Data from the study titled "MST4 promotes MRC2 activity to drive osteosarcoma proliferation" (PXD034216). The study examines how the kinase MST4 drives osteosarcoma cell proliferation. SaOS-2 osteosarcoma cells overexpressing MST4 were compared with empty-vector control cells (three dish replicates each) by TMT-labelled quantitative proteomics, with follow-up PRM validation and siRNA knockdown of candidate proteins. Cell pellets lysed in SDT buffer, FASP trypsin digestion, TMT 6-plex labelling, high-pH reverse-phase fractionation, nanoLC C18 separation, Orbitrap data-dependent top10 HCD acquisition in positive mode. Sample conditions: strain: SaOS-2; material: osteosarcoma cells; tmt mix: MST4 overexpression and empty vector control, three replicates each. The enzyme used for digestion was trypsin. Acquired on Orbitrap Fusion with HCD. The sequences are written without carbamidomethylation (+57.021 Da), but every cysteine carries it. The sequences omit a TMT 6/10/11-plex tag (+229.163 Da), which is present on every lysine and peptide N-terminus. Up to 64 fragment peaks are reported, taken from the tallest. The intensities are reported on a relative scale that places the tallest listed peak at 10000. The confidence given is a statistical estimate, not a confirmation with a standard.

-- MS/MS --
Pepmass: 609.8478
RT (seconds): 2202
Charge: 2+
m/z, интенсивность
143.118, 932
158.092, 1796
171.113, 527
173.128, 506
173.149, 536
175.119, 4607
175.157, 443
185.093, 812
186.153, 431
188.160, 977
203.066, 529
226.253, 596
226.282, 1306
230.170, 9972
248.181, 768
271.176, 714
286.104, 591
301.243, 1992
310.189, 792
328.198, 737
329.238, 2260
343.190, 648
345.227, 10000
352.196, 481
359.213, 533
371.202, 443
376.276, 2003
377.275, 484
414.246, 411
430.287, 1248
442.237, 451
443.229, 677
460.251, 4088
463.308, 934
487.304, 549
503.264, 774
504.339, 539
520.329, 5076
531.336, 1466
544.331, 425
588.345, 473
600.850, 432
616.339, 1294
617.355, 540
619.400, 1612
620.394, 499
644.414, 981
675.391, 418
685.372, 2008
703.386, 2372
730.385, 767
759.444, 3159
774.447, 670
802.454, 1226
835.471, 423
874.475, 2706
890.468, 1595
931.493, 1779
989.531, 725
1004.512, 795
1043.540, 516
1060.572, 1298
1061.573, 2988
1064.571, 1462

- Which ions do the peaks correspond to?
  [(175.12, "y1 +R"), (345.23, "y3 +GL"), (460.25, "y4 +N[Deamidated]"), (890.47, "y8"), (329.24, "b1 +V"), (430.29, "b2 +T"), (531.34, "b3 +T"), (644.41, "b4 +L"), (759.44, "b5 +D"), (874.48, "b6 +N[Deamidated]"), (931.49, "b7 +G"), (158.09, "y1-NH3"), (271.18, "y2-NH3"), (328.20, "y3-NH3"), (443.23, "y4-NH3"), (301.24, "a1"), (600.85, "precursor-H2O++"), (143.12, "int(GL-CO)"), (171.11, "int(GL)"), (230.17, "whole tag")]

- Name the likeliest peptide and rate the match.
  VTTLDN[Deamidated]GLR, 99%